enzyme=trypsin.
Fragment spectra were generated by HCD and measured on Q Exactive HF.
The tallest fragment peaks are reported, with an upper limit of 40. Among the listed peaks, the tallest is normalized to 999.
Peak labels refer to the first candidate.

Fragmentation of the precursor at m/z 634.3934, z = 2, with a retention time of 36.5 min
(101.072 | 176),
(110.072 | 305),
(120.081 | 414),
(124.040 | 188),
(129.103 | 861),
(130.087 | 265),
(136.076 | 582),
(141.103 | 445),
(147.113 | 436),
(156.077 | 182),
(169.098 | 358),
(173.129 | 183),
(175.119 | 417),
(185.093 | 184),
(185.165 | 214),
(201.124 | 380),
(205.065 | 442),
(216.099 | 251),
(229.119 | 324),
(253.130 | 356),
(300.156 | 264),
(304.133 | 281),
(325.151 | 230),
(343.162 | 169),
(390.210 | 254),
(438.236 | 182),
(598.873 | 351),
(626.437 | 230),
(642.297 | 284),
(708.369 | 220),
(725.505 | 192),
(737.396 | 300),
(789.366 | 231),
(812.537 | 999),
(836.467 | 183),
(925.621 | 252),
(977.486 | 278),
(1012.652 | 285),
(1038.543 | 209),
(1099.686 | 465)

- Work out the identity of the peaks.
  812.537  y7
129.103  y1-H2O
1099.686  y10
141.103  a2
147.113  y1
169.098  b2
598.873  y11²⁺
1012.652  y9
130.087  y1-NH3
925.621  y8
325.151  b4-H2O
626.437  y5
725.505  y6
438.236  b5-H2O
343.162  b4

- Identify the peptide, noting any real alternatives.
  1. APSSISVIRPLK, secure